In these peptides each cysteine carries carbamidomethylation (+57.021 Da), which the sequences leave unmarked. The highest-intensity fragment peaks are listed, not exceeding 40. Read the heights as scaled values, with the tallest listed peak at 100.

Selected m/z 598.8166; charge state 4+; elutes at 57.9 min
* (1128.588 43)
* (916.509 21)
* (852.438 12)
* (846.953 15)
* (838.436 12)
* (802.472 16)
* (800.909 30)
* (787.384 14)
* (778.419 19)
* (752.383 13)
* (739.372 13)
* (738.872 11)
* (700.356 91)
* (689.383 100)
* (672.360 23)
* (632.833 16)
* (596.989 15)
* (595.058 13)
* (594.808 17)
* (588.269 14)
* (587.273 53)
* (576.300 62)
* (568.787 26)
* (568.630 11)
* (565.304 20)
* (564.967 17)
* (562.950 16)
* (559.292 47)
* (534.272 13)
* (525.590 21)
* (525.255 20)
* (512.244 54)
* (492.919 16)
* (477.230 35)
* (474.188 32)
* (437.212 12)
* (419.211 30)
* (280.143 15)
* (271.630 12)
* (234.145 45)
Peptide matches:
- [+43.0058]-RCNILHADIKPDNILVNESK (99%)
Molecular formula: C101H170N32O33S | Mass error: +1.8 ppm | Matched intensity: 78% | Protein: Serine/threonine-protein kinase PRP4 homolog (PRP4K, Q13523) | Position in protein: 808-827 | Protein's organism: Homo sapiens | Observed mass: 2391.237 Da | Order not shown by the fragments: R1-N3, A7-D8, P11-D12, N17-E18, S19-K20
Assignments:
y_2	234.145
y_5-17^2+	280.143
b_6^2+	419.211
int LHAD	437.212
b_3	474.188
y_4	477.230
b_12^3+	492.919
b_8^2+	512.244
y_15^3+	564.967
y_15^3+ iso1	565.304
b_14^3+	568.630
b_9^2+	568.787
y_5	576.300
b_4	587.273
b_10^2+	632.833
y_6-17	672.360
y_6	689.383
b_5	700.356
b_12^2+	738.872
b_12^2+ iso1	739.372
y_14^2+	778.419
b_13-17^2+	787.384
y_7	802.472
y_15-17^2+	838.436
y_15^2+	846.953
b_14^2+	852.438
y_8	916.509
y_10	1128.588

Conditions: Organism: Homo sapiens. Sample conditions: strain: U2OS; treatment: untreated; time: 0 h; extract: His10-SUMO-2 conjugate purification (denaturing). Digestion: trypsin. Precursor fragmentation: HCD.